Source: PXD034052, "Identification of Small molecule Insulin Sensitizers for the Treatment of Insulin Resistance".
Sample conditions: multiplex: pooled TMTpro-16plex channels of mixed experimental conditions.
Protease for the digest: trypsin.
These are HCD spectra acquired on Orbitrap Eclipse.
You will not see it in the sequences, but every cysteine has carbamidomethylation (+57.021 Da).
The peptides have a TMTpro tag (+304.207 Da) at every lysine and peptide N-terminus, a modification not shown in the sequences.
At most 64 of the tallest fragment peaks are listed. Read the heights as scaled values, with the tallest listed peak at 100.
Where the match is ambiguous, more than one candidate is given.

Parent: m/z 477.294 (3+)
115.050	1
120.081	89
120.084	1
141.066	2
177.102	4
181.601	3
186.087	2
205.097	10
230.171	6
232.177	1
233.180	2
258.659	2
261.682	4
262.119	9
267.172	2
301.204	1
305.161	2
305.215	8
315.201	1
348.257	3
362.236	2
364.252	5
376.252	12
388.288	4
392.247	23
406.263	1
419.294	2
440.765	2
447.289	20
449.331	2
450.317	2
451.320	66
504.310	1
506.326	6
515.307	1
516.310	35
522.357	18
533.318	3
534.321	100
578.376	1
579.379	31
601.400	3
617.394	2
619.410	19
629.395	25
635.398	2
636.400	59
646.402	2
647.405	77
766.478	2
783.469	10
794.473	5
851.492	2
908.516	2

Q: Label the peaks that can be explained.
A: y1 +K = 451.320 | y2 +A = 522.357 | y2(2+) = 261.682 | y3 +G = 579.379 | y4 +G = 636.400 | y5 +F = 783.469 | b1 +A = 376.252 | b2 +A = 447.289 | b3 +S = 534.321 | b4 +I = 647.405 | b5 +F = 794.473 | b6 +G = 851.492 | b7 +G = 908.516 | b3-H2O = 516.310 | b4-H2O = 629.395 | a1 = 348.257 | a2 = 419.294 | a3 = 506.326 | a4 = 619.410 | a5 = 766.478 | internal-GG = 115.050 | internal-FG-CO = 177.102 | internal-GGA = 186.087 | internal-FG = 205.097 | internal-FGG = 262.119 | imm(F) = 120.081 | whole tag = 305.215

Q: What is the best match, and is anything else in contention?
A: AASIFGGAK
Conf.: 99%
Competing matches: none

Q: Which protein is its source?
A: Eukaryotic translation initiation factor 4B (Eif4b, Q8BGD9), residues 357 to 365.

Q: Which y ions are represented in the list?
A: y1, y2, y3, y4 and y5.